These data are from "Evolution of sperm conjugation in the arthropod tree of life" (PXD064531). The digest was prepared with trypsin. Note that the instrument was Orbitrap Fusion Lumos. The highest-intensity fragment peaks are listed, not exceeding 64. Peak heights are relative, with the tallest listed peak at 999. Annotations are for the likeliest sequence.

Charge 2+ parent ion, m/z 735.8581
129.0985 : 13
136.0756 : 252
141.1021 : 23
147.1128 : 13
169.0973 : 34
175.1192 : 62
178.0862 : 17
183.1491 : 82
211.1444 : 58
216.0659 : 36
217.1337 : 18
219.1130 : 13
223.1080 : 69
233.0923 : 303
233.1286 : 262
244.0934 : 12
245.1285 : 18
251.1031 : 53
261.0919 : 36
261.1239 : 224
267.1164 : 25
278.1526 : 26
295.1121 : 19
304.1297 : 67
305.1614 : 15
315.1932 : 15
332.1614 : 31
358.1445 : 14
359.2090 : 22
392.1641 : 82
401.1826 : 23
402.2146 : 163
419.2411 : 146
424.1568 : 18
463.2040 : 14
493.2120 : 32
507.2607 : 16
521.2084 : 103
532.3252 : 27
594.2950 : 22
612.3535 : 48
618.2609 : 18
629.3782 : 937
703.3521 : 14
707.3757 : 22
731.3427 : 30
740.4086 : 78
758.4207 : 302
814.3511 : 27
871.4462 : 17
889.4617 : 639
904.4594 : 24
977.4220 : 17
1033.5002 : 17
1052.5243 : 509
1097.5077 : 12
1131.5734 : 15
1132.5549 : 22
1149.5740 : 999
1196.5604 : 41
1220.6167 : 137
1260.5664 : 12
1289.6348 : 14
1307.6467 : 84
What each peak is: 175.1192 -> y1+, 419.2411 -> y3+, 532.3252 -> y4+, 629.3782 -> y5+, 758.4207 -> y6+, 889.4617 -> y7+, 1052.5243 -> y8+, 1149.5740 -> y9+, 1220.6167 -> y10+, 1307.6467 -> y11+, 251.1031 -> b2+, 305.1614 -> y2-NH3+, 402.2146 -> y3-NH3+, 612.3535 -> y5-NH3+, 740.4086 -> y6-H2O+, 871.4462 -> y7-H2O+, 1131.5734 -> y9-H2O+, 1132.5549 -> y9-NH3+, 1289.6348 -> y11-H2O+, 233.0923 -> b2-H2O+, 304.1297 -> b3-H2O+, 401.1826 -> b4-H2O+, 223.1080 -> a2+, 141.1021 -> internal AP-CO, 169.0973 -> internal AP, 183.1491 -> internal PL-CO, 211.1444 -> internal PL, 217.1337 -> internal PF-CO, 233.1286 -> internal PY-CO, 245.1285 -> internal PF, 261.0919 -> internal ME, 261.1239 -> internal PY, 267.1164 -> internal YM-CO, 295.1121 -> internal YM, 332.1614 -> internal APY, 358.1445 -> internal MEP, 392.1641 -> internal PYM, 424.1568 -> internal YME, 463.2040 -> internal APYM, 521.2084 -> internal PYME, 618.2609 -> internal PYMEP, 731.3427 -> internal PYMEPL, 136.0756 -> imm(Y)
Candidate sequences:
1. YSAPYMEPLPFR (high, 99%)
Modifications: none; Molecular formula: C70H99N15O18S; Monoisotopic mass: 1469.7013 Da; Error: +0.2 ppm; Bonds covered: 10 of 11; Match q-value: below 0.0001; Neutral mass: 1469.702 Da